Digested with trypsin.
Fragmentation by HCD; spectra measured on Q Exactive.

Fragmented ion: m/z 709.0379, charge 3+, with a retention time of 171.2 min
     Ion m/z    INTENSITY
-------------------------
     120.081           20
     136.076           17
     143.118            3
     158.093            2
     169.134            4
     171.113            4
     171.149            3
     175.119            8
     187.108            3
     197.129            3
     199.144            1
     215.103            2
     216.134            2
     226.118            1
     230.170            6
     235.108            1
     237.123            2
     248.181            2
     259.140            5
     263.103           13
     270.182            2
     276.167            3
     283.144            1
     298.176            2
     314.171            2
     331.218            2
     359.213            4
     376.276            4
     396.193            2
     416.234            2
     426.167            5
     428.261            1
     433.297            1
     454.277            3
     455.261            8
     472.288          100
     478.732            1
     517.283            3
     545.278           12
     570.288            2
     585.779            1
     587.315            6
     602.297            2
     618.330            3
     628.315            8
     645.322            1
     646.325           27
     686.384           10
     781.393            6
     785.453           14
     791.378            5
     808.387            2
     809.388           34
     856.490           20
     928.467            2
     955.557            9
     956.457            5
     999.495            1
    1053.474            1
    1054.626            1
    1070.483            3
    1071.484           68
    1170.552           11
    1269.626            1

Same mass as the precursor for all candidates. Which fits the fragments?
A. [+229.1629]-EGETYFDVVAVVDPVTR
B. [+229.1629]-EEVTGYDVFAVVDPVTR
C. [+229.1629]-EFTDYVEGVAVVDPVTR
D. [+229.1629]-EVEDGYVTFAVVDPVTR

The peptide is [+229.1629]-EGETYFDVVAVVDPVTR (A).

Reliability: very strong
Interpreted peaks: 175.119 is y(1); 276.167 is y(2); 472.288 is y(4); 587.315 is y(5); 686.384 is y(6); 785.453 is y(7); 856.490 is y(8); 955.557 is y(9); 1054.626 is y(10); 359.213 is b(1); 416.234 is b(2); 545.278 is b(3); 646.325 is b(4); 809.388 is b(5); 956.457 is b(6); 1071.484 is b(7); 1170.552 is b(8); 1269.626 is b(9); 158.093 is y(1)-NH3; 259.140 is y(2)-NH3; 454.277 is y(4)-H2O; 455.261 is y(4)-NH3; 570.288 is y(5)-NH3; 628.315 is b(4)-H2O; 791.378 is b(5)-H2O; 1053.474 is b(7)-H2O; 331.218 is a(1); 517.283 is a(3); 618.330 is a(4); 781.393 is a(5); 928.467 is a(6); 143.118 is int VA-CO; 169.134 is int PV-CO; 171.113 is int VA; 171.149 is int VV-CO; 187.108 is int DV-CO; 197.129 is int PV; 199.144 is int VV; 215.103 is int DV; 235.108 is int FD-CO; 263.103 is int FD; 270.182 is int VVA; 298.176 is int PVT; 314.171 is int DVV; 426.167 is int YFD; 120.081 is immonium F; 136.076 is immonium Y; 230.170 is cleaved tag